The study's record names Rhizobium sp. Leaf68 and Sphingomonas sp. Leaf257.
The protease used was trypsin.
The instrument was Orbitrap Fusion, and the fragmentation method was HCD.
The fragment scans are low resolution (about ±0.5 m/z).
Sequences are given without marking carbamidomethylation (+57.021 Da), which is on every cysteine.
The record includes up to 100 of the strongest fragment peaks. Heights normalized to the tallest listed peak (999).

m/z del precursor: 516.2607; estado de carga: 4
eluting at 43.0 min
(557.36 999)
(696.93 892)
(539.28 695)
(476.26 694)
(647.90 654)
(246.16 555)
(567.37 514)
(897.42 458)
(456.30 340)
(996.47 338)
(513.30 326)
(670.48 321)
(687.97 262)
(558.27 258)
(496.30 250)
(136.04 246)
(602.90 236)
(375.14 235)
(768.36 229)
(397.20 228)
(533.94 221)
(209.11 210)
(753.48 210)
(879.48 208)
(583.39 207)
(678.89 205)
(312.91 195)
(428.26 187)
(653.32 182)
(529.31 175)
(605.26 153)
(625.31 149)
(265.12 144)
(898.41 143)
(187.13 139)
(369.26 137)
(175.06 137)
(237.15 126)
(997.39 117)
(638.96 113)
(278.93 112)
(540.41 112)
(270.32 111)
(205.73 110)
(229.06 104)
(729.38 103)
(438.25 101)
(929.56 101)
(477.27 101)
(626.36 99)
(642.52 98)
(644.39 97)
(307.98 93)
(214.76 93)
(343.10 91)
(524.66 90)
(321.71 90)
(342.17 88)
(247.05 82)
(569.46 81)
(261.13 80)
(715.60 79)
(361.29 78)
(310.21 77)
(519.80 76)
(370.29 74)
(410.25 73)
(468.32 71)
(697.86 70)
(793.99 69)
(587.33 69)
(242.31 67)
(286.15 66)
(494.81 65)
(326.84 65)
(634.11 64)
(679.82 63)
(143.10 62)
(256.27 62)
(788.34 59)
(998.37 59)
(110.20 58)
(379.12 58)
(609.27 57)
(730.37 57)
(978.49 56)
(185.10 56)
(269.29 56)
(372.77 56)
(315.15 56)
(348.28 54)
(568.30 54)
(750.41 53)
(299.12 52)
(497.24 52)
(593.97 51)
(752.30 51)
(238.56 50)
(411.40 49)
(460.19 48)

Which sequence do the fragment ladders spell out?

Neutral precursor mass: 2061.014 Da, from m/z 516.2607 at charge 4+.

y series, read from the C-terminus, starting from water plus a proton (19.018):
y1 175.06: +156.04 = R
y2 246.16: +71.10 = A
y3 375.14: +128.98 = E
y4 476.26: +101.12 = T
y5 605.26: +129.00 = E
y6 768.36: +163.10 = Y
y7 897.42: +129.06 = E
y8 996.47: +99.05 = V
Whole peptide (MH+) minus the last y ion: 1065.55 = an unassigned stretch

The b series is read from the N-terminus and starts from a proton (1.007):
b2 286.15: +285.14 = possibly E + R, or V + W
b3 343.10: +56.95 = G
b4 456.30: +113.20 = L/I
b5 557.36: +101.06 = T
b6 670.48: +113.12 = L/I
b? 929.56: +259.08 = possibly C(+57.02) + V, or K/Q + M

The complement of y 996.47 lies 137.00 from b 929.56: H

These singly charged ions give only part of the sequence: [gap 285.14]GLTL[gap 259.08]HVEYETEAR. Read L as L or I.

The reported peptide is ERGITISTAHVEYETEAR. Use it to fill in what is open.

285.14 Da is ER, whose residues add up to 285.144.
259.08 Da is STA, whose residues add up to 259.117.
Calculated mass 2061.013 Da; observed 2061.014 Da.

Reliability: high
Peak annotations: 557.36 (b5+) | 696.93 (y12++) | 539.28 (b5-H2O+) | 476.26 (y4+) | 647.90 (b12++) | 246.16 (y2+) | 567.37 (y9++) | 897.42 (y7+) | 456.30 (b4+) | 996.47 (y8+) | 670.48 (b6+) | 558.27 (b5+ isotope) | 136.04 (imm. Y) | 602.90 (y10++) | 375.14 (y3+) | 768.36 (y6+) | 533.94 (b10++) | 753.48 (y13++) | 583.39 (b11++) | 428.26 (a4+) | 653.32 (y11++ or b6-NH3+) | 529.31 (a5+) | 605.26 (y5+) | 898.41 (y7+ isotope) | 175.06 (y1+) | 997.39 (y8+ isotope) | 540.41 (b5-H2O+ isotope) | 729.38 (b13++) | 438.25 (b4-H2O+) | 929.56 (b9+) | 477.27 (y4+ isotope) | 343.10 (b3+) | 793.99 (b14++) | 587.33 (y5-H2O+) | 286.15 (b2+) | 110.20 (imm. H) | 978.49 (y8-H2O+) | 315.15 (a3+) | 750.41 (y6-H2O+)